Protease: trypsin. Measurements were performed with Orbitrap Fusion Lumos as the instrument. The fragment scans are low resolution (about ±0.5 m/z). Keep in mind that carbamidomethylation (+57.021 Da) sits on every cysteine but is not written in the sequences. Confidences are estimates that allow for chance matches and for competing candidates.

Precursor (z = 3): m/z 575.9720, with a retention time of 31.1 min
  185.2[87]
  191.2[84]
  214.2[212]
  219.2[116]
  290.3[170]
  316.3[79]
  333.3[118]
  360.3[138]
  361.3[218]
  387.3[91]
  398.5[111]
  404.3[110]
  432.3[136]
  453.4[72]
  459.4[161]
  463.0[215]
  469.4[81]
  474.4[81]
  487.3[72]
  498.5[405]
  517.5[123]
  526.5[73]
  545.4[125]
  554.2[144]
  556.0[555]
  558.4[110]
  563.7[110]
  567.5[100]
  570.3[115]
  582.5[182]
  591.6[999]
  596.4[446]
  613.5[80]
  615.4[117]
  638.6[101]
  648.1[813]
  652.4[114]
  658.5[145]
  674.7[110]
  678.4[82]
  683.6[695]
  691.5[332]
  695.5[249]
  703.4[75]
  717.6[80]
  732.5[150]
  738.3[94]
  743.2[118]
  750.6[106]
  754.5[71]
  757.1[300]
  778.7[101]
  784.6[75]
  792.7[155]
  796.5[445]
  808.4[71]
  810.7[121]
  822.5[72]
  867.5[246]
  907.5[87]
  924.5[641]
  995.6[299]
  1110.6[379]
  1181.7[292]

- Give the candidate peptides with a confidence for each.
  1. AAAFALADAGATVHVANR 99%

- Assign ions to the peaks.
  {"360.3": "y3", "459.4": "y4", "596.4": "y5", "695.5": "y6", "796.5": "y7", "867.5": "y8", "924.5": "y9", "463.0": "y9++", "995.6": "y10", "498.5": "y10++", "1110.6": "y11", "556.0": "y11++", "1181.7": "y12", "591.6": "y12++", "648.1": "y13++", "683.6": "y14++", "757.1": "y15++", "792.7": "y16++", "214.2": "b3", "361.3": "b4", "432.3": "b5", "545.4": "b6", "678.4": "y6-NH3", "907.5": "y9-NH3", "582.5": "y12-H2O++", "333.3": "a4", "404.3": "a5", "703.4": "a8", "570.3": "prec-H2O+++"}

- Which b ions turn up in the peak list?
  b3, b4, b5 and b6.

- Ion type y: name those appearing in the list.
  y3, y4, y5, y6, y7, y8, y9, y10, y11, y12, y13, y14, y15 and y16.

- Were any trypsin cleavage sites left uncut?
  It has none.